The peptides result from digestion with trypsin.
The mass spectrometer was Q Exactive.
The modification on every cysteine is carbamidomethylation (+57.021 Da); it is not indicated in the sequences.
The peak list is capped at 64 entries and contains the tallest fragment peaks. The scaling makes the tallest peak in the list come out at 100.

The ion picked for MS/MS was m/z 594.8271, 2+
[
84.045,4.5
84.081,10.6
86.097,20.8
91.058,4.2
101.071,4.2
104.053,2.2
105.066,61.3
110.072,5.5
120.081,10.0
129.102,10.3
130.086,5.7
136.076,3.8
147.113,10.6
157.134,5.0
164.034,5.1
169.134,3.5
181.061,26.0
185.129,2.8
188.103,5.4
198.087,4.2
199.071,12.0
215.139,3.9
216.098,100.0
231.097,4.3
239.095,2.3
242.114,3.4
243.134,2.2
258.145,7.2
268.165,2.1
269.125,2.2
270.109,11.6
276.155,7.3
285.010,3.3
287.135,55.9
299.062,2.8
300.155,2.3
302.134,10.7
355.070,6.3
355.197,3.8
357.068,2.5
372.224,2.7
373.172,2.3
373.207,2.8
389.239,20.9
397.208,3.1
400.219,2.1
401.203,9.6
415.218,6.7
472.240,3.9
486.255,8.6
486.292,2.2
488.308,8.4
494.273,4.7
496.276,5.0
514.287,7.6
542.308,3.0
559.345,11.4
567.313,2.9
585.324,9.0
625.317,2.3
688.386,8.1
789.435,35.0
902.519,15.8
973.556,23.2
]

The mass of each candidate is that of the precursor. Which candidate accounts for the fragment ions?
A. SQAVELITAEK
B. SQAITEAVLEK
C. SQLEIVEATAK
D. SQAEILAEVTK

B, sequence SQAITEAVLEK. b and y ions matched in the spectrum: 6 for A, 12 for B, 3 for C and 5 for D.

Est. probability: 0.99
Annotated peaks: immonium E-H2O at 84.045, immonium K-NH3 at 84.081, immonium L/I at 86.097, immonium Q at 101.071, y_1-H2O at 129.102, y_1-NH3 at 130.086, y_1 at 147.113, internal AI-CO at 157.134, internal AI at 185.129, a_2 at 188.103, b_2-H2O at 198.087, b_2-NH3 at 199.071, internal IT at 215.139, b_2 at 216.098, internal TE at 231.097, internal LE at 243.134, y_2-H2O at 258.145, b_3-H2O at 269.125, b_3-NH3 at 270.109, y_2 at 276.155, b_3 at 287.135, internal EAV at 300.155, internal TEA at 302.134, a_4 at 372.224, y_3 at 389.239, b_4 at 400.219, internal TEAV at 401.203, internal AITE at 415.218, y_4 at 488.308, y_5 at 559.345, y_6 at 688.386, y_7 at 789.435, y_8 at 902.519, y_9 at 973.556